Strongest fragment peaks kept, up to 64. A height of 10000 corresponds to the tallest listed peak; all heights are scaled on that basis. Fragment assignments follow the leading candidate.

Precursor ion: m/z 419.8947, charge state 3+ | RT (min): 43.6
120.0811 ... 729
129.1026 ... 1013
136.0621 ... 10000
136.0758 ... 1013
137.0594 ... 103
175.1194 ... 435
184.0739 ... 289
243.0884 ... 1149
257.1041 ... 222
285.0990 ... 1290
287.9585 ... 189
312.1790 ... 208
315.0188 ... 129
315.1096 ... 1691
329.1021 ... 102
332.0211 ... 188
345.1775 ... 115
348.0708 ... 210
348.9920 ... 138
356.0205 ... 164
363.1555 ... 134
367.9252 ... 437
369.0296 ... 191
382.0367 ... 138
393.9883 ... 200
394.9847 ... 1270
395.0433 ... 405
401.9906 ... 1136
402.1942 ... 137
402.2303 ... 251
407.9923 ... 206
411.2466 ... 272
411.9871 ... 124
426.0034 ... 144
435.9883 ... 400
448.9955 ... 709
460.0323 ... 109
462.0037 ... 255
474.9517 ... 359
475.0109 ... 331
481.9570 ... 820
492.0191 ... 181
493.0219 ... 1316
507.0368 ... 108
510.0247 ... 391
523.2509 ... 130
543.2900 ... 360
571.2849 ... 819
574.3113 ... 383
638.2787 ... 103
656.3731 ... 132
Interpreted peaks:
imm Y 136.0758
y1 175.1194
y2 312.1790
y3 411.2466
a5 543.2900
b5 571.2849
y4 574.3113
Peptide: PRTSEIYVHR
How sure: high
Monoisotopic mass: 1256.6626 Da
Precursor error: -0.2 ppm
Explained intensity: 11%
Bond coverage: 5 of 9
Species: Homo sapiens
Stretches of unproven order: P1-E5

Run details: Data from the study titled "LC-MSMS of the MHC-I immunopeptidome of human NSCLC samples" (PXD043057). Sample species: Homo sapiens. Experimental condition: material: lung tumor tissue; clinical group: non-small cell lung carcinoma; extract: MHC class I immunoprecipitation (W6/32), eluted peptides. Digestion enzyme: none used. Run on orbitrap.